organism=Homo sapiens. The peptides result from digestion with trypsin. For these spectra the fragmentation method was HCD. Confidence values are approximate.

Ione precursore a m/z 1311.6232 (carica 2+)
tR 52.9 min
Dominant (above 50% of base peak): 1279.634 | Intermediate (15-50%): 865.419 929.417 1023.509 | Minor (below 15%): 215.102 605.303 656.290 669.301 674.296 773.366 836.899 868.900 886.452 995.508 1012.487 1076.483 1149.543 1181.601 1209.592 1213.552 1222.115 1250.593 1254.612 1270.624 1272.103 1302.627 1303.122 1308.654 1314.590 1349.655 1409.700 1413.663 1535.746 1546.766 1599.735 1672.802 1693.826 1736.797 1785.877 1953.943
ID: DVVSGSEVLHWVTHFPYPM[Oxidation]YSR, very high
Precursor mass error: -2.1 ppm | From protein: StAR-related lipid transfer protein 7, mitochondrial (STARD7, Q9NQZ5) | Position in protein: 205-226 | Organism: Homo sapiens | Observed mass: 2621.232 Da | Residues whose order the peaks leave open: D1-V2, V3-E7, P16-Y17, P18-R22
Fragment matches: 215.102 [b2]; 605.303 [b11(2+)]; 656.290 [b7-H2O]; 669.301 [y5]; 674.296 [b7]; 773.366 [b8]; 836.899 [y13-CH4SO(2+)]; 865.419 [y7-CH4SO]; 868.900 [y13(2+)]; 886.452 [b9]; 929.417 [y7]; 995.508 [a10]; 1012.487 [y8-CH4SO]; 1023.509 [b10]; 1076.483 [y8]; 1149.543 [y9-CH4SO]; 1209.592 [b11]; 1213.552 [y9]; 1250.593 [y10-CH4SO]; 1302.627 [precursor-H2O(2+)]; 1303.122 [precursor-NH3(2+)]; 1308.654 [b12]; 1314.590 [y10]; 1349.655 [y11-CH4SO]; 1409.700 [b13]; 1413.663 [y11]; 1535.746 [y12-CH4SO]; 1546.766 [b14]; 1599.735 [y12]; 1672.802 [y13-CH4SO]; 1693.826 [b15]; 1736.797 [y13]; 1785.877 [y14-CH4SO]; 1953.943 [b17]